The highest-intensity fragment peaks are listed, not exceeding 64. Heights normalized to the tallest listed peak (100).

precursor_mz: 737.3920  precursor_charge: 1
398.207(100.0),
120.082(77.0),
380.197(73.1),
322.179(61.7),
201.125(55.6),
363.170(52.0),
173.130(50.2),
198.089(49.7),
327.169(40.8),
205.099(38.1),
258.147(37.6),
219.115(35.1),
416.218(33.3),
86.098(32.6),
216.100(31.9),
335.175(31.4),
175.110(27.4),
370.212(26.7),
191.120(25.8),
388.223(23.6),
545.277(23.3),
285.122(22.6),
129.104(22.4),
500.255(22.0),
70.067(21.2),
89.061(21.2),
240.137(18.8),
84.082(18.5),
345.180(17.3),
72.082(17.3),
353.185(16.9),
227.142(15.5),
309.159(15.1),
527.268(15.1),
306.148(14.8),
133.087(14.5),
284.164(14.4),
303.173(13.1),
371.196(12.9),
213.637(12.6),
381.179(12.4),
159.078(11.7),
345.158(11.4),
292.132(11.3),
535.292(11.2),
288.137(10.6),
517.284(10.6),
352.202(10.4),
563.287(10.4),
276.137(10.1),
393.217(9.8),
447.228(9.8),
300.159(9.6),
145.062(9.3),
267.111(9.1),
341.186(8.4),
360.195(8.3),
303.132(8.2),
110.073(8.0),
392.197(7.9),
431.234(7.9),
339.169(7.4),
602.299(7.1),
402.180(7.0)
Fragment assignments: 175.110 [y(2) +GV], 322.179 [y(3) +F], 393.217 [y(4) +A], 201.125 [b(2) +SL], 258.147 [b(3) +G], 345.180 [b(4) +S], 416.218 [b(5) +A], 563.287 [b(6) +F], 327.169 [b(4)-H2O], 398.207 [b(5)-H2O], 545.277 [b(6)-H2O], 602.299 [b(7)-H2O], 173.130 [a(2)], 388.223 [a(5)], 535.292 [a(6)], 145.062 [int GS], 159.078 [int SA], 191.120 [int AF-CO], 198.089 [int GSA-H2O], 205.099 [int FG], 216.100 [int GSA], 219.115 [int AF], 276.137 [int AFG], 288.137 [int SAF-H2O], 306.148 [int SAF], 363.170 [int GSAF], 72.082 [immonium V], 86.098 [immonium L/I], 120.082 [immonium F]
Best candidate: SLGSAFGV
Estimated confidence: 99%
PTMs: none
Molecular formula: C33H52N8O11
Cleavages seen: 5 of 7
From protein: Phosphatidylinositol 3,4,5-trisphosphate-dependent Rac exchanger 2 protein (PREX2, Q70Z35)
Observed mass: 736.385 Da

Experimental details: The sample under study is from Homo sapiens. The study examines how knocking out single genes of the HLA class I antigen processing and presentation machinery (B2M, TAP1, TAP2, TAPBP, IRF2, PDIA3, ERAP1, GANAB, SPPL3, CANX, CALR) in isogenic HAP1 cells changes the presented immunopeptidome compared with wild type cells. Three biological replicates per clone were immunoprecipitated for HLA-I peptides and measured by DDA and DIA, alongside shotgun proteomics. Recorded for this sample: strain: HAP1; material: cultured cells; extract: HLA class I immunopeptides (W6/32 immunoprecipitation). Undigested sample; no protease applied. Precursors were fragmented using HCD; instrument: Q Exactive HF.